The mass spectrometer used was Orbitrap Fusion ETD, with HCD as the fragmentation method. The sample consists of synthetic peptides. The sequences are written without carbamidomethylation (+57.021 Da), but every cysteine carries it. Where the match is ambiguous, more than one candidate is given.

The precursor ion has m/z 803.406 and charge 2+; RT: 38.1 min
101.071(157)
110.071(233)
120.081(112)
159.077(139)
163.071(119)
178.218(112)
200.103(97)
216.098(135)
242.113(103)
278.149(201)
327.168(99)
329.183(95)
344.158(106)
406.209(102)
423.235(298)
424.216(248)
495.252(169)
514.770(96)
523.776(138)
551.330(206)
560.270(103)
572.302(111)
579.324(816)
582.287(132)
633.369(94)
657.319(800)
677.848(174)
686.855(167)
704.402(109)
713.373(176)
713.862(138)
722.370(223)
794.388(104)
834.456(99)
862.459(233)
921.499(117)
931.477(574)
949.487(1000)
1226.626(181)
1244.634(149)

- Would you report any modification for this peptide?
  None to report.

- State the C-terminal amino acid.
  The residue is glycine (G).

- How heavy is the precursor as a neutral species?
  Mass (neutral) 1604.797 Da, computed as (m/z − 1.00728) × 2.

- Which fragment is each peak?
  101.071 (a2) | 110.071 (immonium H) | 159.077 (internal AS) | 163.071 (y2) | 200.103 (internal QA) | 216.098 (b3) | 327.168 (internal PTQ) | 329.183 (b4) | 344.158 (y4-H2O) | 424.216 (internal PPTQ) | 495.252 (internal PPTQA) | 514.770 (b10-H2O++) | 523.776 (b10++) | 551.330 (a6) | 560.270 (y6) | 572.302 (b11++) | 579.324 (b6) | 582.287 (internal PPTQAS) | 657.319 (y7) | 677.848 (b13-H2O++) | 686.855 (b13++) | 713.373 (b14-H2O++) | 713.862 (b14-NH3++) | 722.370 (b14++) | 794.388 (p-H2O++) | 834.456 (a8) | 862.459 (b8) | 921.499 (a9) | 931.477 (b9-H2O) | 949.487 (b9) | 1226.626 (b12-H2O) | 1244.634 (b12)

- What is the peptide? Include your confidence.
  GASLLHPWSPPTQASG
Confidence: 99%
Competing matches: none in contention

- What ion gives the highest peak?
  That peak, m/z 949.487, is b9: the first 9 residues (GASLLHPWS), charge 1+.

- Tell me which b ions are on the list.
  b3, b4, b6, b8, b9, b10, b11, b12, b13 and b14.